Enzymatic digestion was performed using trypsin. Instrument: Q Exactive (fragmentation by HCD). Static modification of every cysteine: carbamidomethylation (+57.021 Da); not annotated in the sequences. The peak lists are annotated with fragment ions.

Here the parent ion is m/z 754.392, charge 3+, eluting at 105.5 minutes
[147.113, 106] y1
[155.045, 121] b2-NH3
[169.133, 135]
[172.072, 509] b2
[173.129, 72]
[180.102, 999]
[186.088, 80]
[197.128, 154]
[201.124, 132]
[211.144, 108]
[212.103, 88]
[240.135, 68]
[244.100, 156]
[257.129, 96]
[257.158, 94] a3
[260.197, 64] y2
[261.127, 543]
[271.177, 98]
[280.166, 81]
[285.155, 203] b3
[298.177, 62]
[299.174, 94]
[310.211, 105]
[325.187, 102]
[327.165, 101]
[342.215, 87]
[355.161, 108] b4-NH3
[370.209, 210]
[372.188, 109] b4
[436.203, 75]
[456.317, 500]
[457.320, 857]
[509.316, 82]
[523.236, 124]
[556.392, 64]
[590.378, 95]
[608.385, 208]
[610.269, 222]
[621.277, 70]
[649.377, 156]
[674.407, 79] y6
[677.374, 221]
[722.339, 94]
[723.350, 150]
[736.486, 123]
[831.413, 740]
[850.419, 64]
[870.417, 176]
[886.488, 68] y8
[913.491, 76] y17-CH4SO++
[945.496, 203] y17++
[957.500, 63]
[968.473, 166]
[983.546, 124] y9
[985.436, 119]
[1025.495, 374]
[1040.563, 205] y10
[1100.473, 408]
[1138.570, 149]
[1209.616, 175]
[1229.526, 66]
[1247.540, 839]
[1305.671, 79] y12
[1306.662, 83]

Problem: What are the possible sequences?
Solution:
1. GNLSPNLLM[+15.9949]HQGPPDTAELIK	very strong, 99%

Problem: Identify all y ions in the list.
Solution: y1, y2, y6, y8, y9, y10, y12 and y17.

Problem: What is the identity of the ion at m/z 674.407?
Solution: At m/z 674.407: y6, corresponding to the last 6 residues (TAELIK), charge 1+.